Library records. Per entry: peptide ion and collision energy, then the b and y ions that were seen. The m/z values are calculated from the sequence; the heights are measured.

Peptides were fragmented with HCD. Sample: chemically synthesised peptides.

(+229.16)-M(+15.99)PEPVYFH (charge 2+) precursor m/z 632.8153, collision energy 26
156.077/100% "y1"
303.145/41% "y2"
377.206/15% "b1"
466.208/18% "y3"
603.301/20% "b3"
662.330/11% "y5"
799.422/47% "b5"
888.425/12% "y7"
962.485/65% "b6"
1109.554/77% "b7"

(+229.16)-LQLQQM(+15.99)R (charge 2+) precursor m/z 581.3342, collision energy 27
175.119/86% "y1"
343.254/100% "b1"
450.213/6% "y3"
471.313/44% "b2"
578.271/20% "y4"
584.397/44% "b3"
691.356/20% "y5"
712.456/46% "b4"
819.414/34% "y6"
840.514/32% "b5"
987.549/18% "b6"

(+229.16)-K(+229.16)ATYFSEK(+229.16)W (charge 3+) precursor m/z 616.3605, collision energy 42
205.097/8% "y1"
294.218/43% "b1++"
329.736/45% "b2++"
380.260/100% "b3++"
461.792/52% "b4++"
535.326/25% "b5++"
562.355/51% "y2"
578.842/24% "b6++"
587.428/33% "b1"
643.363/14% "b7++"
658.465/14% "b2"
691.398/16% "y3"
759.513/16% "b3"
778.430/39% "y4"
922.576/14% "b4"
925.498/17% "y5"
1069.645/8% "b5"
1088.561/8% "y6"
1156.677/6% "b6"
1189.609/5% "y7"
1260.646/9% "y8"
1285.719/6% "b7"

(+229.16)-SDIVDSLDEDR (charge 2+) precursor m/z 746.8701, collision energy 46
175.119/85% "y1"
290.146/31% "y2"
317.202/12% "b1"
419.188/29% "y3"
432.229/100% "b2"
534.215/3% "y4"
545.313/31% "b3"
644.382/9% "b4"
647.299/2% "y5"
734.332/18% "y6"
759.409/27% "b5"
846.441/6% "b6"
849.358/2% "y7"
948.427/1% "y8"
1061.511/4% "y9"

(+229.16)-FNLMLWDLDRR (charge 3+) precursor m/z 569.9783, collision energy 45
166.114/69% "y2++"
175.119/79% "y1"
223.627/3% "y3++"
280.169/28% "y4++"
331.220/18% "y2"
337.683/2% "y5++"
377.239/28% "b1"
430.722/3% "y6++"
446.247/3% "y3"
487.264/2% "y7++"
491.282/100% "b2"
559.331/3% "y4"
604.366/57% "b3"
735.406/22% "b4"
848.490/4% "b5"
1149.596/1% "b7"

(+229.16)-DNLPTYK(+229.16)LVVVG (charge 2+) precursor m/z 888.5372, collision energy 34
175.108/1% "y2"
345.197/17% "b1"
459.240/24% "b2"
572.324/26% "b3"
645.877/40% "b7++"
669.377/2% "b4"
702.419/67% "b8++"
751.953/100% "b9++"
770.425/4% "b5"
801.487/77% "b10++"
843.586/3% "y6"
851.021/32% "b11++"
933.488/4% "b6"
1006.650/3% "y7"
1107.698/2% "y8"
1204.750/14% "y9"
1290.746/1% "b7"
1317.834/2% "y10"
1431.877/2% "y11"

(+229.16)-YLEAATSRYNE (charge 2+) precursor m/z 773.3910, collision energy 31
148.060/2% "y1"
262.103/17% "y2"
393.234/100% "b1"
425.167/8% "y3"
506.318/45% "b2"
561.311/63% "b8++"
581.268/5% "y4"
635.360/70% "b3"
642.843/14% "b9++"
668.300/9% "y5"
699.864/68% "b10++"
706.397/35% "b4"
769.348/15% "y6"
777.434/46% "b5"
840.385/19% "y7"
878.482/22% "b6"
911.422/50% "y8"
965.514/7% "b7"
1040.464/32% "y9"
1153.548/37% "y10"

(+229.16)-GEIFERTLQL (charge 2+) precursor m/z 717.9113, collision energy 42
132.102/9% "y1"
260.160/18% "y2"
287.192/37% "b1"
373.245/2% "y3"
416.234/100% "b2"
481.269/32% "b6++"
529.318/98% "b3"
531.793/12% "b7++"
588.335/9% "b8++"
630.393/24% "y5"
652.364/11% "b9++"
676.387/59% "b4"
759.436/6% "y6"
805.429/38% "b5"
906.504/18% "y7"
1019.588/16% "y8"
1148.631/8% "y9"

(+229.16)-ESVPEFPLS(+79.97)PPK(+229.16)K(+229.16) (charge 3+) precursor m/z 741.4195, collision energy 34
359.213/3% "b1"
376.276/3% "y1"
415.797/3% "y3++"
446.245/5% "b2"
464.323/100% "y4++"
545.313/17% "b3"
547.822/1% "y5++"
652.891/3% "y7++"
726.425/1% "y8++"
771.409/7% "b5"
830.586/2% "y3"
839.473/1% "y10++"
918.477/7% "b6"
927.639/2% "y4"

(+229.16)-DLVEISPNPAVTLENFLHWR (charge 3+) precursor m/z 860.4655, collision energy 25
175.119/9% "y1"
345.197/3% "b1"
361.198/25% "y2"
458.281/3% "b2"
498.257/25% "y3"
501.251/3% "y7++"
557.350/12% "b3"
557.793/5% "y8++"
608.317/12% "y9++"
611.341/14% "y4"
657.851/9% "y10++"
686.392/16% "b4"
741.896/47% "y12++"
758.410/8% "y5"
799.476/37% "b5"
847.444/37% "y14++"
872.453/16% "y6"
886.508/100% "b6"
890.960/7% "y15++"
1001.495/34% "y7"
1012.023/4% "y17++"
1097.604/67% "b8"
1110.099/17% "b18++"
1114.579/24% "y8"
1203.139/5% "b19++"
1215.627/55% "y9"
1265.694/8% "b10"
1314.695/22% "y10"
1364.762/8% "b11"
1385.732/7% "y11"
1482.785/16% "y12"

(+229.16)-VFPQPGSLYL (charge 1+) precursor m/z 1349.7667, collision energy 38
295.165/6% "y2"
329.239/100% "b1"
476.307/80% "b2"
573.360/8% "b3"
649.356/16% "y6"
701.418/25% "b4"
855.493/3% "b6"
942.525/6% "b7"
1055.609/1% "b8"

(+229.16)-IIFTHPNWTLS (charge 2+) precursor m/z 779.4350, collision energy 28
110.071/6% "imm(H)"
219.134/3% "y2"
343.254/19% "b1"
421.260/20% "b5++"
456.338/11% "b2"
469.787/4% "b6++"
506.261/6% "y4"
526.808/89% "b7++"
619.848/80% "b8++"
670.372/80% "b9++"
704.454/46% "b4"
717.357/56% "y6"
726.914/69% "b10++"
841.513/100% "b5"
854.416/3% "y7"
955.463/1% "y8"
1052.609/6% "b7"
1215.616/1% "y10"

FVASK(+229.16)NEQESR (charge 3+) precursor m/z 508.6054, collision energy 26
247.144/17% "b2"
262.151/3% "y2"
318.181/3% "b3"
391.194/2% "y3"
503.282/2% "b7++"
519.252/8% "y4"
560.301/5% "y7++"
603.817/23% "y8++"
631.833/1% "b9++"
639.336/100% "y9++"
648.295/3% "y5"
688.870/7% "y10++"
762.338/9% "y6"